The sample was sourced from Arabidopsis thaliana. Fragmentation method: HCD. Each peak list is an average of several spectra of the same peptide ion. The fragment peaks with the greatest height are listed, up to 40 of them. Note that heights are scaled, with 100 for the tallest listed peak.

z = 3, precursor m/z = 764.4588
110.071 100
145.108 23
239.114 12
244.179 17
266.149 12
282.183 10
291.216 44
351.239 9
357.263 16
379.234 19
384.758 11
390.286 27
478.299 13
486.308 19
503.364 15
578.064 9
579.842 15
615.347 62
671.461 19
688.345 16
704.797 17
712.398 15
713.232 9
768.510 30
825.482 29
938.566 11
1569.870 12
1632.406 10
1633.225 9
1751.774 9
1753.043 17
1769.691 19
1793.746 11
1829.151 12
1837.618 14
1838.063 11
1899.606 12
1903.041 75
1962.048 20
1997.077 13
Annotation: 291.216: y1 | 390.286: y2 | 503.364: y3 | 671.461: y5 | 768.510: y6 | 384.758: y6++ | 244.179: b1 | 357.263: b2 | 486.308: b3 | 615.347: b4 | 712.398: b5 | 825.482: b6 | 938.566: b7 | 579.842: b9-H2O++ | 239.114: internal HT | 266.149: internal PPA | 282.183: internal PAL | 379.234: internal LPPA | 478.299: internal PPALV | 110.071: immonium H | 145.108: whole tag
Best match: [iTRAQ4plex]-VIEEPLIHTFSLPPALVK[iTRAQ4plex]
Reliability: confident
Matched intensity: 63%
Bond coverage: 12 of 17
Source protein: Allene oxide synthase, chloroplastic (CYP74A, Q96242)
Location: 262-279